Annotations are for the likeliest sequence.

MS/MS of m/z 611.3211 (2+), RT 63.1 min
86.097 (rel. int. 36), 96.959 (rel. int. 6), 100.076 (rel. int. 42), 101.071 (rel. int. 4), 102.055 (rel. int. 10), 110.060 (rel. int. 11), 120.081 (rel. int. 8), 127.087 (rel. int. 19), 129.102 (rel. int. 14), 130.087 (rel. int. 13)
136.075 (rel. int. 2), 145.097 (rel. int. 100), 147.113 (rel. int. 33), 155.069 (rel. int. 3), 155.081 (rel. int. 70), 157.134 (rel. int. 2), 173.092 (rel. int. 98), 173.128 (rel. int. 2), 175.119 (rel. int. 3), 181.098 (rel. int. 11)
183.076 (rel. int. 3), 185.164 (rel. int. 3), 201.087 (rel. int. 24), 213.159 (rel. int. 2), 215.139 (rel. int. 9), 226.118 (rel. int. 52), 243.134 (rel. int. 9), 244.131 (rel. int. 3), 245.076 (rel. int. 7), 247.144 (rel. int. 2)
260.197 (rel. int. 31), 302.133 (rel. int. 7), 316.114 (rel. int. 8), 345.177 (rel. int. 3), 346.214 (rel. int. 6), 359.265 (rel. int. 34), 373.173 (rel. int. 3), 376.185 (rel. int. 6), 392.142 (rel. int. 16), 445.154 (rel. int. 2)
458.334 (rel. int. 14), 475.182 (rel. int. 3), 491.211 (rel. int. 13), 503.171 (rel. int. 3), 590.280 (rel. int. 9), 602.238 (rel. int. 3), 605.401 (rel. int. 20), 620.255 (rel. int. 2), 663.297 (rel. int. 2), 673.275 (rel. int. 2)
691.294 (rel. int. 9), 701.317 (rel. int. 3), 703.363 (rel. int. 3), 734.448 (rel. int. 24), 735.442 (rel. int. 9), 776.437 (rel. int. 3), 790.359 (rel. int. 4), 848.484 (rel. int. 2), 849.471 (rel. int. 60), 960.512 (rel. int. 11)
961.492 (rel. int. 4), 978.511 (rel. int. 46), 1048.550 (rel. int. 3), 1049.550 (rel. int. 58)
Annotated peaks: y1 147.113, y2 260.197, y3 359.265, y4 458.334, y5 605.401, y6 734.448, y7 849.471, y8 978.511, y9 1049.550, b2 173.092, b3 244.131, b4 373.173, y1-H2O 129.102, y1-NH3 130.087, y8-H2O 960.512, y8-NH3 961.492, b2-H2O 155.081, b3-H2O 226.118, a2 145.097, a4 345.177, internal AE-H2O 183.076, internal VL-CO 185.164, internal AE 201.087, internal VL 213.159, internal EN[+0.9840] 245.076, internal FV 247.144, internal AEN[+0.9840] 316.114, internal FVV 346.214, internal EFV 376.185, internal N[+0.9840]EF 392.142, internal AEN[+0.9840]E 445.154, internal N[+0.9840]EFV 491.211, L/I immonium 86.097, E immonium 102.055, F immonium 120.081
Best match: TAAEN[+0.9840]EFVVLK (high, 99%)
Modifications: deamidation on N5 | Calculated monoisotopic mass: 1220.6289 Da | Mass error: -1.0 ppm | Backbone bonds with an ion: 9 of 10 | Precursor neutral mass: 1220.628 Da

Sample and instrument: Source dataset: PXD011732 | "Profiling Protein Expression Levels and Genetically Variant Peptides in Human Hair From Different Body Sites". Taxon: Homo sapiens. The proteins were cleaved with trypsin. Instrument: Q Exactive; fragmentation: HCD.